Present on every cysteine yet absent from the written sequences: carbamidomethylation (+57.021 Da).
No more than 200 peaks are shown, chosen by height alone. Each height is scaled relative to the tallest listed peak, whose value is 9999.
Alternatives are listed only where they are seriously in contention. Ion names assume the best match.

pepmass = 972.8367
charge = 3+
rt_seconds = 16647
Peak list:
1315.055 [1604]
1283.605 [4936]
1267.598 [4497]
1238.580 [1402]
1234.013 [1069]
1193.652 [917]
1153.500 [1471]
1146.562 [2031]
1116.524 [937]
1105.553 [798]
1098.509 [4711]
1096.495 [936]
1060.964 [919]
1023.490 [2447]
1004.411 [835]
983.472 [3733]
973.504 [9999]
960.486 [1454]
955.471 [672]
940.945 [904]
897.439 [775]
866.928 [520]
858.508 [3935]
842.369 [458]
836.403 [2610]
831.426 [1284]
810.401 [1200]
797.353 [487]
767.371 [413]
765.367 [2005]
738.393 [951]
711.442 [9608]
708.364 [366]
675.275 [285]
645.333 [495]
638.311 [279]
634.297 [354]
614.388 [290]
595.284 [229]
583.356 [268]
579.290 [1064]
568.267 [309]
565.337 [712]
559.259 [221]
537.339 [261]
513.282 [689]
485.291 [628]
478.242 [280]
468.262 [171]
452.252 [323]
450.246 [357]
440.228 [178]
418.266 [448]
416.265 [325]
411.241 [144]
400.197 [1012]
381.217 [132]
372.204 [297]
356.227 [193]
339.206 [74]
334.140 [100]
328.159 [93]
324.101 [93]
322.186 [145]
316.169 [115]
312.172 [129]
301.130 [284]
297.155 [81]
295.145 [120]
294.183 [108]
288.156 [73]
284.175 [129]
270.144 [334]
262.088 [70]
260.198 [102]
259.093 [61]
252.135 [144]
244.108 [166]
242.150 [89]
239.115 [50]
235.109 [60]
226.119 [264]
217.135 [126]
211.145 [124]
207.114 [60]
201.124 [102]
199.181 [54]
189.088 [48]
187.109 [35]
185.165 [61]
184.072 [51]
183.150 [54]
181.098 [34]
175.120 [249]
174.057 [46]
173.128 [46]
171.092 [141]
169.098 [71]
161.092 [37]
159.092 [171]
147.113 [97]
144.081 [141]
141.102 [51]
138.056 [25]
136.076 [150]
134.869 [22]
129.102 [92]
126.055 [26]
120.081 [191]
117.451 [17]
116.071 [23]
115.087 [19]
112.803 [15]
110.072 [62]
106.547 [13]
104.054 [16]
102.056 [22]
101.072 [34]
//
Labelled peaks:
147.113 → y1
260.198 → y2
418.266 → y4
614.388 → y6
711.442 → y7
356.227 → y7++
858.508 → y8
244.108 → b2
301.130 → b3
400.197 → b4
513.282 → b5
738.393 → b7
129.102 → y1-H2O
201.124 → y4-NH3++
372.204 → a4
485.291 → a5
252.135 → int PAT-H2O
270.144 → int PAT
288.156 → int TSV
294.183 → int PPV
297.155 → int QPA
339.206 → int IPQ
452.252 → int PPVSA
565.337 → int PPVSAL
101.072 → Imm-Q
102.056 → Imm-E
104.054 → Imm-M
120.081 → Imm-F
159.092 → Imm-W
Suggested sequence: GWGVIPQPATSVESSGMSSSLFPPVSALK, probability 90%
Theoretical neutral mass: 2915.4739 Da; Backbone bonds with an ion: 11 of 28; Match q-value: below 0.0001; Protein match: Putative collagen alpha-1(III) chain, related protein (BN1205_097300, A0A125YIJ7); Residues: 53-81; Order not shown by the fragments: G1-W2, P6-Q7, P8-L21, P24-V25, S26-A27

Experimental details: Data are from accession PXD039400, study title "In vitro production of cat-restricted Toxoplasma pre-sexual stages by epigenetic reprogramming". The study's record names Homo sapiens and Toxoplasma gondii RH. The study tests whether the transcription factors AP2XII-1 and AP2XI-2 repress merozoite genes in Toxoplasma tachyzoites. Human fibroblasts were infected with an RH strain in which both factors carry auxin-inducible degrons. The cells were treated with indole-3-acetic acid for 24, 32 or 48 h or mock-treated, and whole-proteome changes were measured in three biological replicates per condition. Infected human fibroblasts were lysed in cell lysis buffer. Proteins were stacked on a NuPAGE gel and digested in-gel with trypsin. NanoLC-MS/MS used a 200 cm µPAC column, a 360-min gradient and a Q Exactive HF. For digestion, trypsin was used. The mass spectrometer was Q Exactive HF.